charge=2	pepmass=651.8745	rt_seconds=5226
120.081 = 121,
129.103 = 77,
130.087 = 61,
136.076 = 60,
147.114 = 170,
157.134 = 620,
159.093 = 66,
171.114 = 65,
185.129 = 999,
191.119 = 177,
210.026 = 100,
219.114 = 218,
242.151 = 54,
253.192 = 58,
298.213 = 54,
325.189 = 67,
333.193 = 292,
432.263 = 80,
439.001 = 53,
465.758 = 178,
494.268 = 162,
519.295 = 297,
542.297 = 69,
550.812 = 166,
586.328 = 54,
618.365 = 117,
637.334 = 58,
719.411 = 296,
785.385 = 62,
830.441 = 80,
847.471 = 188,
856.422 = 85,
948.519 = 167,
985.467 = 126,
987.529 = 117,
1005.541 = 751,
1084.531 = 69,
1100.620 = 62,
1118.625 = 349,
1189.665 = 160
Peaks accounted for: y1 +K at 147.114, y2 +W at 333.193, y3 +V at 432.263, y4 +S at 519.295, y5 +V at 618.365, y6 +T at 719.411, y7 +Q at 847.471, y8 +T at 948.519, y9 +G at 1005.541, y10 +L at 1118.625, y11 +A at 1189.665, b2 +IA at 185.129, b3 +L at 298.213, y1-H2O at 129.103, y1-NH3 at 130.087, y7-NH3 at 830.441, y8-H2O^2+ at 465.758, y9-H2O at 987.529, y9-H2O^2+ at 494.268, y10-H2O at 1100.620, y10-H2O^2+ at 550.812, y11-H2O^2+ at 586.328, a2 at 157.134, int LG at 171.114, int ALG at 242.151, Imm-W at 159.093
Putative peptide: IALGTQTVSVWK
Confidence: confident, 99%
Formula: C60H99N15O17
Backbone bonds with an ion: 11 of 11
Order taken from the database: none

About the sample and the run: Protease for the digest: trypsin. The mass spectrometer used for acquisition was Q Exactive.